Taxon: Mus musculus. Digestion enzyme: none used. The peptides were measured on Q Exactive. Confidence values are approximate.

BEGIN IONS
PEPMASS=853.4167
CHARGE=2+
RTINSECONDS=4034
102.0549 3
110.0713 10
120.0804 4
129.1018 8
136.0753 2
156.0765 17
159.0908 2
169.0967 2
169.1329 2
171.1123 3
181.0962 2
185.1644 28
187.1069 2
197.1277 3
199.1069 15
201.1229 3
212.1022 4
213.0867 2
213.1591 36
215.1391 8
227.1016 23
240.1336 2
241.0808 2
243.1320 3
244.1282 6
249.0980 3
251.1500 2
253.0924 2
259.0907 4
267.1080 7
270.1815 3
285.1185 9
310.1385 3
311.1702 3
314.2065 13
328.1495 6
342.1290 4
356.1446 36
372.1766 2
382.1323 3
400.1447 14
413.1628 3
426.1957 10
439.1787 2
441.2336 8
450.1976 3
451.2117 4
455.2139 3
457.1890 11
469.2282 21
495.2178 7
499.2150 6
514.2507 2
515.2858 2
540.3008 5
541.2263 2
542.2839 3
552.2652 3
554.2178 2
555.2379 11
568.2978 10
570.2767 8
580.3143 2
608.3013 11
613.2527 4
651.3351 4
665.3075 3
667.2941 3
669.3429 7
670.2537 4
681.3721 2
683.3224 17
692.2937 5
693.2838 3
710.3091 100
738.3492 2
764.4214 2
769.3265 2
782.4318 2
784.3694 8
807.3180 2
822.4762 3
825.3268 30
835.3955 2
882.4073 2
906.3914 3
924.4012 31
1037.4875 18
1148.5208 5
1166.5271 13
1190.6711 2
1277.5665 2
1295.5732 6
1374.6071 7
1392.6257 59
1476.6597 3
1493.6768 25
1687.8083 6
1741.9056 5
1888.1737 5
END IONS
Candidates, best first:
1. VITPEEIVDPNVDEH, near certain, 99%
Elemental formula: C74H116N18O28; Mass error: -1.1 ppm; Intensity explained: 81%; Bond coverage: 13 of 14; Source protein: Filamin-A (Flna, Q8BTM8); Residues whose order the peaks leave open: V1-I2
Ion assignments: 102.0549 -> immonium E | 110.0713 -> immonium H | 156.0765 -> y(1) | 171.1123 -> int TP-CO | 181.0962 -> int TP-H2O | 185.1644 -> a(2) | 197.1277 -> int IT-H2O | 199.1069 -> int TP | 212.1022 -> int PN | 213.0867 -> int DP | 213.1591 -> b(2) | 215.1391 -> int IT | 227.1016 -> int PE | 241.0808 -> int EE-H2O | 243.1320 -> int EI | 259.0907 -> int EE | 267.1080 -> y(2)-H2O | 285.1185 -> y(2) | 310.1385 -> int TPE-H2O | 311.1702 -> int PNV | 314.2065 -> b(3) | 328.1495 -> int TPE | 356.1446 -> int PEE | 372.1766 -> int EEI | 382.1323 -> y(3)-H2O | 400.1447 -> y(3) | 426.1957 -> int VDPN | 441.2336 -> int ITPE | 457.1890 -> int TPEE | 469.2282 -> int PEEI | 499.2150 -> y(4) | 540.3008 -> b(5) | 555.2379 -> int PNVDE | 568.2978 -> int PEEIV | 613.2527 -> y(5) | 651.3351 -> b(6)-H2O | 669.3429 -> b(6) | 683.3224 -> int PEEIVD | 692.2937 -> y(6)-H2O | 693.2838 -> y(6)-NH3 | 710.3091 -> y(6) | 764.4214 -> b(7)-H2O | 782.4318 -> b(7) | 807.3180 -> y(7)-H2O | 825.3268 -> y(7) | 906.3914 -> y(8)-H2O | 924.4012 -> y(8) | 1037.4875 -> y(9) | 1148.5208 -> y(10)-H2O | 1166.5271 -> y(10) | 1277.5665 -> y(11)-H2O | 1295.5732 -> y(11) | 1374.6071 -> y(12)-H2O | 1392.6257 -> y(12) | 1493.6768 -> y(13)